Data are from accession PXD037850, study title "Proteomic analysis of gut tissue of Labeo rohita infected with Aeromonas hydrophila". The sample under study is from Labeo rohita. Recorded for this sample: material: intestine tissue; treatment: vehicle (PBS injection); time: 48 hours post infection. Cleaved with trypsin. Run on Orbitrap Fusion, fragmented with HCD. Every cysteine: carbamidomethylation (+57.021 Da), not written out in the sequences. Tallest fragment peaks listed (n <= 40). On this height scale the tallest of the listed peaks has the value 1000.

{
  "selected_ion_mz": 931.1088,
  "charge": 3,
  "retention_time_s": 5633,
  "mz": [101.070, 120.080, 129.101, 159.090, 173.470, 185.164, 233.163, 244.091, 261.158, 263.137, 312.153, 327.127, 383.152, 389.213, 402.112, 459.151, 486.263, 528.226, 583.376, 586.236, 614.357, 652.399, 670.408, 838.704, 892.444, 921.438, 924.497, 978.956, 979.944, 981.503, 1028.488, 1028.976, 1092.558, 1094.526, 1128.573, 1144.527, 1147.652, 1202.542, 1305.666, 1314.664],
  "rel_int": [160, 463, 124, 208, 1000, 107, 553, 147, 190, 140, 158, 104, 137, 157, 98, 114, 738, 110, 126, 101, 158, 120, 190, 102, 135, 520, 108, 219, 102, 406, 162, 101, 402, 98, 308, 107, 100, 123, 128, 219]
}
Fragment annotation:
y5 486.263
y6 +K 614.357
y8 +FY 924.497
y9 +G 981.503
y10 +F 1128.573
y11 +W 1314.664
y16²⁺ 921.438
y17²⁺ +D 978.956
y18²⁺ +V 1028.488
y20²⁺ +TM 1144.527
b2 +FL 261.158
b3 +Q 389.213
y1-H2O 129.101
a2 233.163
internal QD 244.091
internal VDP 312.153
internal PVDSE 528.226
Q immonium 101.070
F immonium 120.080
W immonium 159.090
Best candidate: FLQDTMVDPVDSEWFGFYKPGQGK - high
Chemical formula: C130H183N29O38S | Calculated monoisotopic mass: 2790.3000 Da | Mass error: +1.7 ppm | Share of listed intensity explained: 60% | From protein: Palmitoyl-protein thioesterase 1 (H4Q32_006206, A0ABQ8LQG0) | Species: Labeo rohita